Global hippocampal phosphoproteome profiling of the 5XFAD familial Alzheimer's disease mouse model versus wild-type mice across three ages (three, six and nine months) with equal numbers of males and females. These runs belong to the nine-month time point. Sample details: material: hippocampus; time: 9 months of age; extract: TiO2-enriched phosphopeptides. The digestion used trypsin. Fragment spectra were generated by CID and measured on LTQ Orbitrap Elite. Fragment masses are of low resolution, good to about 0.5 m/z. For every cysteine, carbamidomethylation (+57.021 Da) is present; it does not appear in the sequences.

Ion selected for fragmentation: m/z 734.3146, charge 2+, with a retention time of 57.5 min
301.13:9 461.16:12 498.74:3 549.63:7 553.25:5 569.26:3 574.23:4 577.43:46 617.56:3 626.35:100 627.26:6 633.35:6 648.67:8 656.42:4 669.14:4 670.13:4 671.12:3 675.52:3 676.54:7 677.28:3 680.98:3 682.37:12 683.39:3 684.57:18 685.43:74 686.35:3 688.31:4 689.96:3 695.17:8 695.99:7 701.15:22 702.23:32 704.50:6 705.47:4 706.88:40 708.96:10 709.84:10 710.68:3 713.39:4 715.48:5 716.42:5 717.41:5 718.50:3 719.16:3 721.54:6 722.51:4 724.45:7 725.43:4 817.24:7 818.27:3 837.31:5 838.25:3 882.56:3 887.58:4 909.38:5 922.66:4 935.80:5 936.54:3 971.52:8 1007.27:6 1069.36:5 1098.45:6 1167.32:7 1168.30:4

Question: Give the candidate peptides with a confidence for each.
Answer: TDPGS(ph)IENLCPGK [very strong, 98%]

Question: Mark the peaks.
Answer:
mz,ion
301.13,y3
461.16,y4
553.25,b6-H3PO4
574.23,y5
577.43,y11-H3PO4++ or y10++
626.35,y11++
682.37,b7-H3PO4
683.39,b7-H3PO4 M+1
685.43,precursor-H3PO4++
688.31,y6
817.24,y7
818.27,y7 M+1
909.38,b9-H3PO4
1007.27,b9
1069.36,b10-H3PO4
1167.32,b10
1168.30,b10 M+1

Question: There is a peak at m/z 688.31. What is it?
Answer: Peak at m/z 688.31, assigned y6: the last 6 residues (NLCPGK), charge 1+.

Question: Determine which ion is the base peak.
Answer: m/z 626.35 = y11++; the last 11 residues (PGSIENLCPGK), charge 2+.

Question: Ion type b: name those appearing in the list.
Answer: b9 and b10.